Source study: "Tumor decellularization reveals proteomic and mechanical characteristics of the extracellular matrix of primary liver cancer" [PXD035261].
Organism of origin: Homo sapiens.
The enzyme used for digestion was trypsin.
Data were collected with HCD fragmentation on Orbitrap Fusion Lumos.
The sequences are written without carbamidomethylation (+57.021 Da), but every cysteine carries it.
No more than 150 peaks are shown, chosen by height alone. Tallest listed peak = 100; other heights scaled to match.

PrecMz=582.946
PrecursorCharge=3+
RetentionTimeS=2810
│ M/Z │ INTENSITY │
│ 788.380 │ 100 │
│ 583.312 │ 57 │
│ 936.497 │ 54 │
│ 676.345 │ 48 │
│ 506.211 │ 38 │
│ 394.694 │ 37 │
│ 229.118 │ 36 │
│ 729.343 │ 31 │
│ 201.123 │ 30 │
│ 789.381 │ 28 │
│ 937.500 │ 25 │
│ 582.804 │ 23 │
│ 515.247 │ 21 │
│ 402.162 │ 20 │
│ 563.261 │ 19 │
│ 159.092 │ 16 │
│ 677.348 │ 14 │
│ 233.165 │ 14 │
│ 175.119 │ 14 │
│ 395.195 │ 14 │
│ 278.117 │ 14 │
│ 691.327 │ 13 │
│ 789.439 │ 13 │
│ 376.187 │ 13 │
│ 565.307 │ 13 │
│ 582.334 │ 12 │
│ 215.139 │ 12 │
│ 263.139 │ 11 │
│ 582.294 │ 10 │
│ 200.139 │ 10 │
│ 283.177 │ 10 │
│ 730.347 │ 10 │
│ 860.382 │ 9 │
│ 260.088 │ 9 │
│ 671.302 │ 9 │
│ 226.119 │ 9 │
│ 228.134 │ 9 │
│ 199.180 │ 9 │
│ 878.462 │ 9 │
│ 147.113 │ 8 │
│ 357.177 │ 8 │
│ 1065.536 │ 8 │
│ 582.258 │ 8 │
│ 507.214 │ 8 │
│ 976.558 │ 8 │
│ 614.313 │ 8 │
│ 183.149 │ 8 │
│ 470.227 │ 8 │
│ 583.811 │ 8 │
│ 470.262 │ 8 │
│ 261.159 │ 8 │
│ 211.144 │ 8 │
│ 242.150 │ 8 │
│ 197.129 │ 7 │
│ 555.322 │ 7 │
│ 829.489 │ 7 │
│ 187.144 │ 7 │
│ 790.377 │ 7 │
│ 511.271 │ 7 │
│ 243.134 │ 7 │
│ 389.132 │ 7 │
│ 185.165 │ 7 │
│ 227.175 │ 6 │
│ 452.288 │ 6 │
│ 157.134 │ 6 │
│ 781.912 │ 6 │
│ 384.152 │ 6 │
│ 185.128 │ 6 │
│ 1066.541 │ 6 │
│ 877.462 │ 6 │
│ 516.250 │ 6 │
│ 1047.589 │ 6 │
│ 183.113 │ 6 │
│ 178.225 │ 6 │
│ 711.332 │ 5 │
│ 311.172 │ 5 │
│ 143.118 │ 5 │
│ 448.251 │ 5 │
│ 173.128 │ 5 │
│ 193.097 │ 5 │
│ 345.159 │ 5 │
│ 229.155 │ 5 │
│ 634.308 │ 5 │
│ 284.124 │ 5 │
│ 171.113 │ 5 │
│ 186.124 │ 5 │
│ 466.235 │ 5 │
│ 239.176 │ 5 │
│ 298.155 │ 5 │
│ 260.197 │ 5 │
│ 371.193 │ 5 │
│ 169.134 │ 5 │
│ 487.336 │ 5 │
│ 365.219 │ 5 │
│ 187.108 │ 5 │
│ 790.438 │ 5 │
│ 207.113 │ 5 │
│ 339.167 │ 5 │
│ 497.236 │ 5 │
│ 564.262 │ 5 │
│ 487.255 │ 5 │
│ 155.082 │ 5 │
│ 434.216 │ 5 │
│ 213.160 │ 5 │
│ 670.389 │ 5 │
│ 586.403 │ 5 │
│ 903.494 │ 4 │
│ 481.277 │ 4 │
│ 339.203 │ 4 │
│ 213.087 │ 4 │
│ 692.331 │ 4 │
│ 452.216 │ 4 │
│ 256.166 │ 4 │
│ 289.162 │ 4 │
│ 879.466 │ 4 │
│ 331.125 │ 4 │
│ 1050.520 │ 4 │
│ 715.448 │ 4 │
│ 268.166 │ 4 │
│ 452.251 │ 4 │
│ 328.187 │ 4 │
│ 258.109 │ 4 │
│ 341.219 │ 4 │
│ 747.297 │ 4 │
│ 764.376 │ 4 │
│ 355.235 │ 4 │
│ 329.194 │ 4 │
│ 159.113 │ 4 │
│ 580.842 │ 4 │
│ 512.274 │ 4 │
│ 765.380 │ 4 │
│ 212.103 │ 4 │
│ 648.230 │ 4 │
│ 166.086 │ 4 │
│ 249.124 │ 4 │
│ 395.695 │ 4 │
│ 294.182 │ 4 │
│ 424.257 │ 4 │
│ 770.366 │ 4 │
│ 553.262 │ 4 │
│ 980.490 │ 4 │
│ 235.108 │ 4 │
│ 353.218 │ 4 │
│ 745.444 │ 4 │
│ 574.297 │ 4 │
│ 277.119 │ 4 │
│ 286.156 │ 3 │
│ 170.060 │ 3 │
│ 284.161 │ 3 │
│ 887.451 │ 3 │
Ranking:
1. SGDAAIVDMVPGKPMCV, 99%
Mods: only the fixed ones
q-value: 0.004
Peak labels: 256.166 internal-AAI, 258.109 internal-DAA, 260.088 b3, 278.117 y2, 283.177 internal-PGK, 328.187 internal-IVD, 331.125 b4, 355.235 internal-AAIV, 371.193 internal-DAAI, 384.152 b5-18, 389.132 internal-PMC, 394.694 y7(2+), 395.195 y7(2+) M+1, 395.695 y7(2+) M+2, 402.162 b5, 487.255 a6, 497.236 b6-18, 506.211 y4, 507.214 y4 M+1, 511.271 internal-PGKPM, 512.274 internal-PGKPM M+1, 515.247 b6, 516.250 b6 M+1, 614.313 b7, 634.308 y5, 671.302 internal-PGKPMC, 691.327 y6, 692.331 y6 M+1, 711.332 b8-18, 729.343 b8, 730.347 b8 M+1, 788.380 y7, 789.381 y7 M+1, 790.377 y7 M+2, 860.382 b9, 887.451 y8